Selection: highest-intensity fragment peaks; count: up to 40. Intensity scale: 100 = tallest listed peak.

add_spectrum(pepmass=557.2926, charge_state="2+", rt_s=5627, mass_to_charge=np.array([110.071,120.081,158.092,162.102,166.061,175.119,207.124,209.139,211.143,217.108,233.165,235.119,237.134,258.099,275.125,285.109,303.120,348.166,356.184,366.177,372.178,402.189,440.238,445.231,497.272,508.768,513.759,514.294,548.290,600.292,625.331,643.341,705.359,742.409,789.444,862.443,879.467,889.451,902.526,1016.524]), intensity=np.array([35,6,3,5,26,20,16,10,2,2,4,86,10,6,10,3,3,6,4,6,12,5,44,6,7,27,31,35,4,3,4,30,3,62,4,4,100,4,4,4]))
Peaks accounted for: immonium H = 110.071 | y1-NH3 = 158.092 | y1 = 175.119 | a2 = 207.124 | internal HV-CO = 209.139 | internal PL = 211.143 | b2-H2O = 217.108 | b2 = 235.119 | internal HV = 237.134 | internal HH = 275.125 | internal HVE-H2O = 348.166 | internal HVE = 366.177 | b3 = 372.178 | y7 2+ = 440.238 | y4-NH3 = 497.272 | y8 2+ = 508.768 | y4 = 514.294 | prec-H2O 2+ = 548.290 | b5 = 600.292 | y5-H2O = 625.331 | y5 = 643.341 | y6 = 742.409 | y7-NH3 = 862.443 | y7 = 879.467 | y8 = 1016.524
Best match: PHHVEPLER (confidence 99%)
Modifications: none; Formula: C49H76N16O14; Calculated monoisotopic mass: 1112.5727 Da; Error: -1.8 ppm; Source protein: Serpin H1 (SERPINH1, P50454); Location: 272-280; Observed mass: 1112.571 Da; Peptide ends: one end was not made by the enzyme

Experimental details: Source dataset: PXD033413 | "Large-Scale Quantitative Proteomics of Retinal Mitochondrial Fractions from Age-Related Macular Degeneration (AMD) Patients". This sample is of Homo sapiens origin. Protease for the digest: trypsin. Note that the instrument was Orbitrap Fusion Lumos.